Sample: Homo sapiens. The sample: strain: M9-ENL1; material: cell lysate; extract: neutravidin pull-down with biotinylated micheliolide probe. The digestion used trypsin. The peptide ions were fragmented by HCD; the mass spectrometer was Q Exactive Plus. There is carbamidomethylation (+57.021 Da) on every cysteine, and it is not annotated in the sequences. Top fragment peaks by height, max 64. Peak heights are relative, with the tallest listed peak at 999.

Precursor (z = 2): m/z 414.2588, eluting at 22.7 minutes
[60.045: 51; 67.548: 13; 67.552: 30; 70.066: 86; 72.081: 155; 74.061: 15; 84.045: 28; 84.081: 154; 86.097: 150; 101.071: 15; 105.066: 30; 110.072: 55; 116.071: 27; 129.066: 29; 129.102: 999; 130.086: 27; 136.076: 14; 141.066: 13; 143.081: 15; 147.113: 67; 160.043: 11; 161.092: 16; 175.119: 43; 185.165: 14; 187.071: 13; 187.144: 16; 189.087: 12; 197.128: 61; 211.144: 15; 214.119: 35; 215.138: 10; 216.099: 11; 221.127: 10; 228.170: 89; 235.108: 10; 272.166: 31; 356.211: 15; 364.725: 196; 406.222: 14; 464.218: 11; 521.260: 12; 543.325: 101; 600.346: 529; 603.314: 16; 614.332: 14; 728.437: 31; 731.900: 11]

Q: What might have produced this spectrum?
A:
1. VKGPALSR	95%

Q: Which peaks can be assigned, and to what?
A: 175.12 y1, 543.33 y5, 272.17 y5++, 600.35 y6, 728.44 y7, 364.73 y7++, 228.17 b2, 356.21 y7-NH3++, 211.14 b2-NH3, 60.05 imm S, 70.07 imm P, 72.08 imm V, 84.08 imm K-NH3, 86.10 imm L/I

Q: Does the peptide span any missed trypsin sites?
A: Total missed: 1 (after K2).

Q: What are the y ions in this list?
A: y1, y5, y6 and y7.